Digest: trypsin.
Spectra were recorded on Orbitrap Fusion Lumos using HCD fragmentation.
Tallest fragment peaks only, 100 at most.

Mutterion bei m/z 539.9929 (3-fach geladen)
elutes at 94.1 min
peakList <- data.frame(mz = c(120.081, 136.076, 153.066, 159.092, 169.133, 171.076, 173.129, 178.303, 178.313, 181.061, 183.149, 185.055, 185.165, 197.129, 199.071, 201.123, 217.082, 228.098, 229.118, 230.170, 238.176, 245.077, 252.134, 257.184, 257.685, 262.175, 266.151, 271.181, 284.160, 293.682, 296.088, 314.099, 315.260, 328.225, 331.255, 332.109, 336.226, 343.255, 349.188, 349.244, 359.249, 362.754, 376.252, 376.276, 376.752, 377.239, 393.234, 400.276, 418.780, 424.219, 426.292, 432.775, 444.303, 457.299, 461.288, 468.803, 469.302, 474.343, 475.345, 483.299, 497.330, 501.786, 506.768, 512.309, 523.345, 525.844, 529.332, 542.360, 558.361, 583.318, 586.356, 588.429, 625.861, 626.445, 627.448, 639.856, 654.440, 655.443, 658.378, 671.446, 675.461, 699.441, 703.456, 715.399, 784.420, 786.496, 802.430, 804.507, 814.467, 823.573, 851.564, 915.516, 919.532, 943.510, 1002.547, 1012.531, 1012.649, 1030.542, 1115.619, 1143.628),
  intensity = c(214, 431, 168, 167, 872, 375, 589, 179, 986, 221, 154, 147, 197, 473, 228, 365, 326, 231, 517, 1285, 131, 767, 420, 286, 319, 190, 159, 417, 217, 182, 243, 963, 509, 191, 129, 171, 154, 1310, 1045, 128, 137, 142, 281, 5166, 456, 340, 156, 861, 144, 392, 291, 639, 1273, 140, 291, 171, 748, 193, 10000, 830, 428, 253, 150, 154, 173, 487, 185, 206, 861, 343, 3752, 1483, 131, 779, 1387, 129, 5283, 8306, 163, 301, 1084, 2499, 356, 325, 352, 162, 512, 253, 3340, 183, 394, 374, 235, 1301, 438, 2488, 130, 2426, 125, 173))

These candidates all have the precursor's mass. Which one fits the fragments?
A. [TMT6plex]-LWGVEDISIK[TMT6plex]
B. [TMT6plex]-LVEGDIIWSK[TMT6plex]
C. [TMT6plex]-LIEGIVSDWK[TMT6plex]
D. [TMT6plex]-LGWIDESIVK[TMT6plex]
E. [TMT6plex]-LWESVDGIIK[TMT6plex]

D.

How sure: 99%
Fragment matches:
376.276: y1
475.345: y2
238.176: y2^2
588.429: y3
675.461: y4
804.507: y5
919.532: y6
343.255: b1
400.276: b2
586.356: b3
699.441: b4
814.467: b5
943.510: b6
1030.542: b7
1143.628: b8
359.249: y1-NH3
786.496: y5-H2O
1012.531: b7-H2O
315.260: a1
558.361: a3
671.446: a4
915.516: a6
1002.547: a7
173.129: internal SI-CO
199.071: internal ES-H2O
201.123: internal SI
217.082: internal ES
229.118: internal ID
245.077: internal DE
314.099: internal DES-H2O
332.109: internal DES
159.092: Imm-W
230.170: intact tag